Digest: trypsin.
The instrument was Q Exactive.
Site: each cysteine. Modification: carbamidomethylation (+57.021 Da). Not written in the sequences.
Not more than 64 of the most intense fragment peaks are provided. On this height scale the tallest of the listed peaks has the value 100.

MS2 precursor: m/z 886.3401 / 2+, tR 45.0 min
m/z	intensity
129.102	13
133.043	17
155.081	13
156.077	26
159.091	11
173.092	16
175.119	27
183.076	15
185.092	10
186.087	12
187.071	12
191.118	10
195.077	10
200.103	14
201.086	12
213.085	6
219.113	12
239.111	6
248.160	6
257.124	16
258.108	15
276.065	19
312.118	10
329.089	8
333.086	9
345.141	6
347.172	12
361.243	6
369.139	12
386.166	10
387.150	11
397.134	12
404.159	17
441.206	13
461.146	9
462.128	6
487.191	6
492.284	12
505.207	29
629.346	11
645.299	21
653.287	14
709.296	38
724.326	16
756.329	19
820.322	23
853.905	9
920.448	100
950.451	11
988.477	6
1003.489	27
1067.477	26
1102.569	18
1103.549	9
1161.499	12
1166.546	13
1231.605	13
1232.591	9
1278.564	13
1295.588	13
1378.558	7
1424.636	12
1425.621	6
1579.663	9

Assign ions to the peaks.
156.077 → y1 +H
257.124 → y2 +T
404.159 → y3 +M(+15.99)
505.207 → y4 +T
709.296 → y6 +GF
201.086 → b2 +EA
387.150 → b4 +EG
239.111 → y2-H2O
441.206 → y4-CH4SO
487.191 → y4-H2O
645.299 → y6-CH4SO
820.322 → y7-NH3
1161.499 → y10-CH4SO
183.076 → b2-H2O
312.118 → b3-H2O
369.139 → b4-H2O
173.092 → a2
258.108 → int. AEG
333.086 → int. GCD
462.128 → int. EGCD
133.043 → imm(C(cam))

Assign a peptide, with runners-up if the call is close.
EAEGCDCLQGFTM(+15.99)TH, 99%

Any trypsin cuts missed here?
Missed cleavages: none.

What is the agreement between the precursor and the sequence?
m/z calculated: 886.3397. Resulting error: +0.5 ppm.

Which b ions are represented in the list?
b2 and b4.

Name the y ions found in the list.
y1, y2, y3, y4 and y6.